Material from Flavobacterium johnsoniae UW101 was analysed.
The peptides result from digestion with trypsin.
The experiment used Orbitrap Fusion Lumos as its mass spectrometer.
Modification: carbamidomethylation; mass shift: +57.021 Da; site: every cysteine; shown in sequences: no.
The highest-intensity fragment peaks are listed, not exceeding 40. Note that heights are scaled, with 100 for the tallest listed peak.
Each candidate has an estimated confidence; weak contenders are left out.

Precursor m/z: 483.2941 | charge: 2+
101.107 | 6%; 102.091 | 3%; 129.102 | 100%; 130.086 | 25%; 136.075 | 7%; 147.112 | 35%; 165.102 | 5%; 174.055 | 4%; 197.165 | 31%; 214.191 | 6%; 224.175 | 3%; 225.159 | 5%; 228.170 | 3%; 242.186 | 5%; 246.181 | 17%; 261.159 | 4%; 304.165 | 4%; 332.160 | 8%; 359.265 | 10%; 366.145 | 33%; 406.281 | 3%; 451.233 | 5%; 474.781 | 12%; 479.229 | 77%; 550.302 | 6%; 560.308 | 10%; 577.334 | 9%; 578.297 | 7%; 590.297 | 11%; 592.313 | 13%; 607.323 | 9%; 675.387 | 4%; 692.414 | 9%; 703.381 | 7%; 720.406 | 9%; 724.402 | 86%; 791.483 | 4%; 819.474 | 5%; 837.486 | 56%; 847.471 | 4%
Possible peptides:
- KIFW(+31.99)LVK | good, 90%
Mods: dioxidation on W4 | Molecular formula: C49H76N10O10 | Theoretical neutral mass: 964.5746 Da | Bonds covered: 6 of 6 | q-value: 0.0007 | Source protein: T9SS type A sorting domain-containing protein (Fjoh_3777, A5FDD4) | Species: Flavobacterium johnsoniae | Observed mass: 964.574 Da | Residues the ladder does not order: none
Assignments: 101.11 = a1, 129.10 = y1-H2O, 130.09 = y1-NH3, 147.11 = y1, 214.19 = a2, 224.18 = b2-H2O, 225.16 = b2-NH3, 228.17 = y2-H2O, 242.19 = b2, 246.18 = y2, 261.16 = int IF, 304.17 = b4(2+), 332.16 = int W(+31.99)L, 359.27 = y3, 366.15 = int FW(+31.99), 474.78 = prec-NH3(2+), 479.23 = int IFW(+31.99), 560.31 = y4-NH3, 577.33 = y4, 578.30 = int FW(+31.99)LV, 590.30 = b4-NH3, 592.31 = int IFW(+31.99)L, 607.32 = b4, 692.41 = a5, 703.38 = b5-NH3, 720.41 = b5, 724.40 = y5, 791.48 = a6, 819.47 = b6, 837.49 = y6